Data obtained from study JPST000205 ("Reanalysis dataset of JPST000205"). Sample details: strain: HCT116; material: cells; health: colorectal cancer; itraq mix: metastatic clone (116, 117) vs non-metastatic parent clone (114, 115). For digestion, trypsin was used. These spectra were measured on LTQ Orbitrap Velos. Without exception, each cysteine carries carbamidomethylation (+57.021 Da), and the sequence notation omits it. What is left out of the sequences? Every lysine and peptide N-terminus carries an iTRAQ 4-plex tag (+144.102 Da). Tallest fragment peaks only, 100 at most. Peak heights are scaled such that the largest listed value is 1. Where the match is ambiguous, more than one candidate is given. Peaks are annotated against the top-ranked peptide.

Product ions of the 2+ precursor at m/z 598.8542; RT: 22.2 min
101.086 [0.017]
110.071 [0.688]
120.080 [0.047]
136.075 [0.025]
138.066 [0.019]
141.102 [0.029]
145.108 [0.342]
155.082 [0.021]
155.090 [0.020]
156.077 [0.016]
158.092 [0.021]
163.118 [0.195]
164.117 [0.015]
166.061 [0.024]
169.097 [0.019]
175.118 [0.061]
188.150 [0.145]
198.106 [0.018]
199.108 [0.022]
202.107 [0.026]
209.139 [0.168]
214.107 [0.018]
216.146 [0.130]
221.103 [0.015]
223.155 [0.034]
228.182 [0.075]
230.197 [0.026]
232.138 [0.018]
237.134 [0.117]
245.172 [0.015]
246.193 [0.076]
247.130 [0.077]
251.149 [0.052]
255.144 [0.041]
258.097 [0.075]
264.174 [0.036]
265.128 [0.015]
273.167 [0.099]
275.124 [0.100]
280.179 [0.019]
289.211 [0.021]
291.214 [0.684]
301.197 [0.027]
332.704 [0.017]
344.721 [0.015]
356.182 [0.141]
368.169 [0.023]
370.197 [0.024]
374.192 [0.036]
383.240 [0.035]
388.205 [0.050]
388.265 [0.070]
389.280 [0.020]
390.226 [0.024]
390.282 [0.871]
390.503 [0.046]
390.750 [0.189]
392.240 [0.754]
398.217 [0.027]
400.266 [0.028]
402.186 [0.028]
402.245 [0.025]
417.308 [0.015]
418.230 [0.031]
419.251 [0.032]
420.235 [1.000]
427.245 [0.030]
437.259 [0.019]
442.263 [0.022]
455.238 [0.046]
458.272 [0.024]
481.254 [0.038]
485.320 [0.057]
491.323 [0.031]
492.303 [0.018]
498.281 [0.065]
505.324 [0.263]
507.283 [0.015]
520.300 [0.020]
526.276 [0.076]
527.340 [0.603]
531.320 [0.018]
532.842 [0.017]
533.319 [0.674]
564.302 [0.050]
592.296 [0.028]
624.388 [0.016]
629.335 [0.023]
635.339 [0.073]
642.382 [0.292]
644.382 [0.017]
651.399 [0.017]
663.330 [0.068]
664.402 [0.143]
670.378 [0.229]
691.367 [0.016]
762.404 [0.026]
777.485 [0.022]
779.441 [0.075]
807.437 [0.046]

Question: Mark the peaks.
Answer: [(291.214, "y1"), (390.282, "y2"), (527.340, "y3"), (664.402, "y4"), (332.704, "y4(2+)"), (777.485, "y5"), (216.146, "b1"), (273.167, "b2"), (420.235, "b3"), (533.319, "b4"), (670.378, "b5"), (807.437, "b6"), (188.150, "a1"), (245.172, "a2"), (392.240, "a3"), (505.324, "a4"), (642.382, "a5"), (779.441, "a6"), (209.139, "HV-28 internal"), (223.155, "LH-28 internal"), (237.134, "HV internal"), (247.130, "HH-28 internal"), (251.149, "LH internal"), (275.124, "HH internal"), (374.192, "HHV internal"), (388.205, "LHH internal"), (398.217, "FLH internal"), (455.238, "GFLH internal"), (110.071, "imm(H)"), (120.080, "imm(F)"), (145.108, "cleaved tag")]

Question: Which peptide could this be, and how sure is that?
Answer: AGFLHHVK (0.90)

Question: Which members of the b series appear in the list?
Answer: b1, b2, b3, b4, b5 and b6.

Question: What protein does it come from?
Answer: Ankyrin repeat and LEM domain-containing protein 2 (ANKLE2, Q86XL3), residues 547 to 554.